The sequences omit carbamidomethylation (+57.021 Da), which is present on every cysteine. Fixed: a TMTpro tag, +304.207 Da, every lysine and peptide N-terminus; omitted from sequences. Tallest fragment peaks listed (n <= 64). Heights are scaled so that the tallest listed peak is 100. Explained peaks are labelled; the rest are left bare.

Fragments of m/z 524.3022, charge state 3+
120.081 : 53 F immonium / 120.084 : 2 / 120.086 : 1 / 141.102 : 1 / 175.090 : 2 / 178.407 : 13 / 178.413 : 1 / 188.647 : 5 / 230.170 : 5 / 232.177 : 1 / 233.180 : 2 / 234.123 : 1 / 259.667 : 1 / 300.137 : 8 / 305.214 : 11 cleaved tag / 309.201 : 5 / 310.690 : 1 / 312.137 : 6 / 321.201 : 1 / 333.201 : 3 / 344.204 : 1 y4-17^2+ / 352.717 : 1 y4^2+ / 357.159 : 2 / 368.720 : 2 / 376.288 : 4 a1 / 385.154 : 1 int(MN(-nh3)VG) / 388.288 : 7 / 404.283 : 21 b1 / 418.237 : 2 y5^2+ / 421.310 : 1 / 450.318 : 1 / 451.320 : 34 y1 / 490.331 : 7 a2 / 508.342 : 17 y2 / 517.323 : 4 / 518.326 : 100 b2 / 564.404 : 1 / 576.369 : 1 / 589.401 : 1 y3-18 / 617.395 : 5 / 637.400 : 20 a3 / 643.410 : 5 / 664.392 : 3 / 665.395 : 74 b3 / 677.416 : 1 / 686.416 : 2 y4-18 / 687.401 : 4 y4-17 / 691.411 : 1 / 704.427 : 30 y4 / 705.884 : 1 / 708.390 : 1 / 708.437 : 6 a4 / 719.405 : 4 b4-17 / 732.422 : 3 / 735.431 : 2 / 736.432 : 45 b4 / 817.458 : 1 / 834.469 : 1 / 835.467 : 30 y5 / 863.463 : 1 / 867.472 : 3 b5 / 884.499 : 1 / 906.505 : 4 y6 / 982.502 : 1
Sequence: VNFAMN(-nh3)VGK (prob. 75%); something unlisted (prob. 25%)
Observed mass: 1569.885 Da

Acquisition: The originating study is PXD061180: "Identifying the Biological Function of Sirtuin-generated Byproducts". The sample derives from Homo sapiens. Conditions of this sample: strain: HCT116; material: cell lysate; extract: soluble fraction after 48-58 °C heat gradient; multiplexed treatments: water control, O-acetyl-ADP-ribose, ADP-ribose, nicotinamide, NAD, AMP (1 mM each). Peptides were generated by digestion with trypsin. The peptide ions were fragmented by HCD; the mass spectrometer was Orbitrap Fusion Lumos.